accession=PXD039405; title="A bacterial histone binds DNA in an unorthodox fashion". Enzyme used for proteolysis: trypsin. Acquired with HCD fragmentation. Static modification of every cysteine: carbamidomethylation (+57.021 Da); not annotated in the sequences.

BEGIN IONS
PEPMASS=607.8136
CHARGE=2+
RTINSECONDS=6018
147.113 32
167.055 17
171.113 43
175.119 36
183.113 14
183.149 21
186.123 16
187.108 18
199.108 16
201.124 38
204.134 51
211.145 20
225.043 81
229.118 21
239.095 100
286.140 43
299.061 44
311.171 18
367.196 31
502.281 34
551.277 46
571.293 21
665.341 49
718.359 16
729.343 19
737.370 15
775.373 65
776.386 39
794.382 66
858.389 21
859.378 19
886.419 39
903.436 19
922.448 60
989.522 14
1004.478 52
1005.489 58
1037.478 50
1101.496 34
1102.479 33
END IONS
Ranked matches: {"LPTQGFGFYGK": "99%"}
Modifications: none
Elemental formula: C59H83N13O15
Precursor error: -0.4 ppm
Intensity explained: 35%
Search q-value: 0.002
Organism: Bdellovibrio bacteriovorus
Observed mass: 1213.613 Da
Residues the ladder does not order: G7-F8
Fragment matches: 147.113 = y1, 204.134 = y2, 367.196 = y3, 571.293 = y5, 718.359 = y6, 775.373 = y7, 903.436 = y8, 1004.478 = y9, 551.277 = y10(2+), 211.145 = b2, 186.123 = y2-H2O, 187.108 = y2-NH3, 886.419 = y8-NH3, 183.149 = a2, 1005.489 = y9 13C